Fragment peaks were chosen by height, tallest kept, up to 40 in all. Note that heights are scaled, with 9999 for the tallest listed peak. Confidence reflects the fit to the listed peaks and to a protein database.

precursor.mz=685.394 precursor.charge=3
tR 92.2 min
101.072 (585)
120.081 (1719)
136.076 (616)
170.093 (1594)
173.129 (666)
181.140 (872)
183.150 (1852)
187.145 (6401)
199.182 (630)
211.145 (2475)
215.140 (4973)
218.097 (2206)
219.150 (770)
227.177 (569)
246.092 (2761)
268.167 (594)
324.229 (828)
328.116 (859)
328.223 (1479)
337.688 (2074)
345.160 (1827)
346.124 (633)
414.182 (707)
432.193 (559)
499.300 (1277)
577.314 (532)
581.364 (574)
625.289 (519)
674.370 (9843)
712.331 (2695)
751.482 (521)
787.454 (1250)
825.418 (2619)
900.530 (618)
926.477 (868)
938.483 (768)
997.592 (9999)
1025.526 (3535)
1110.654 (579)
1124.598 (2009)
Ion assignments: [(181.140, "y(1)+"), (183.150, "internal IP-CO"), (187.145, "a(2)+"), (199.182, "internal LL-CO"), (211.145, "internal IP"), (215.140, "b(2)+"), (227.177, "internal LL"), (324.229, "internal IPL"), (328.116, "internal DET-H2O"), (328.223, "b(3)+"), (337.688, "y(6)++"), (346.124, "internal DET"), (499.300, "y(9)++"), (577.314, "y(5)+"), (581.364, "b(6)-H2O+"), (674.370, "y(6)+"), (787.454, "y(7)+"), (900.530, "y(8)+"), (926.477, "b(9)-H2O+"), (997.592, "y(9)+")]
Candidate: TLLATVDETIPLLPASTHR[+6.0201] 0.99
Chemical formula: C85[13C]6H154N24O29; Theoretical neutral mass: 2053.1515 Da; Matched intensity: 64%; Cleavages seen: 8 of 18; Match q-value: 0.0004; From protein: Focal adhesion kinase 1 (PTK2, Q05397); Precursor neutral mass: 2053.160 Da; Order taken from the database: T1-L2, A4-I10, A15-H18

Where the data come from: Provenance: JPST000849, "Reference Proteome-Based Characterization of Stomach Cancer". The sample was taken from Homo sapiens. Quantitative proteomic characterization of stomach (gastric) cancer cell lines using a SILAC-labelled reference proteome as an internal standard. Several gastric cancer cell lines (SNU-1, SNU-5, SNU-16, MKN-45, MKN-74) were analysed with replicates and peptide fractionation. The sample: strain: SNU-16; material: cells; health: stomach cancer; fraction: fraction 6. Enzyme: trypsin. Mass spectrometer: Q Exactive. Fragmentation method: HCD.